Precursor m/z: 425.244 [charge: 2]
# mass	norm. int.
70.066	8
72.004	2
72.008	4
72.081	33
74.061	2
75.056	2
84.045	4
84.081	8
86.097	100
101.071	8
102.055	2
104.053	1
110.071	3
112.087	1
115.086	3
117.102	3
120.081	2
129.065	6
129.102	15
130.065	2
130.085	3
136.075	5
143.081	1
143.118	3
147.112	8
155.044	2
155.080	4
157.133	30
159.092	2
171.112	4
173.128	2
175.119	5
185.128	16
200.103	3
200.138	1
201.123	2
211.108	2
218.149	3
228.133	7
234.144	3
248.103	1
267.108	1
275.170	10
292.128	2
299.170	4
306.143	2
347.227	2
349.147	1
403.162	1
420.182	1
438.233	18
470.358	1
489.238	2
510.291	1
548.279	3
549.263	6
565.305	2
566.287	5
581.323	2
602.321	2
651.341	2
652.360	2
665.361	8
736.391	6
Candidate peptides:
1. LAVQYGAK, firm, 99%
Molecular formula: C39H64N10O11
Theoretical neutral mass: 848.4756 Da
Bonds covered: 7 of 7
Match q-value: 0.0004
From protein: Adenylate kinase (adk, A0A0K2G9N7)
Fragment annotation:
| m/z | ion |
|---|---|
| 72.081 | imm. V |
| 84.045 | imm. Q-NH3 |
| 84.081 | imm. K-NH3 |
| 86.097 | imm. L/I |
| 101.071 | imm. Q |
| 129.065 | GA internal |
| 129.102 | y1-H2O |
| 130.085 | y1-NH3 |
| 136.075 | imm. Y |
| 143.118 | AV-CO internal |
| 147.112 | y1 |
| 157.133 | a2 |
| 171.112 | AV internal |
| 185.128 | b2 |
| 200.138 | y2-H2O |
| 201.123 | y2-NH3 |
| 211.108 | y4-NH3^2 |
| 218.149 | y2 |
| 228.133 | VQ internal |
| 275.170 | y3 |
| 292.128 | QY internal |
| 299.170 | AVQ internal |
| 349.147 | QYG internal |
| 438.233 | y4 |
| 549.263 | y5-NH3 |
| 566.287 | y5 |
| 665.361 | y6 |
| 736.391 | y7 |

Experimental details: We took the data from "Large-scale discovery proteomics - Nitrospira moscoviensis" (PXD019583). The sample was prepared from Nitrospira moscoviensis. Experimental condition: run type: fraction series; strain: M-1; genome: NZ_CP011801.1; material: cells; medium: NOB mineral salts medium with nitrite; setting: membrane bioreactor, steady state; extract: soluble protein fraction, high pH reversed-phase fractionated; fraction: high pH fraction 3. Cleaved with trypsin. Tandem mass spectra were obtained on Q Exactive.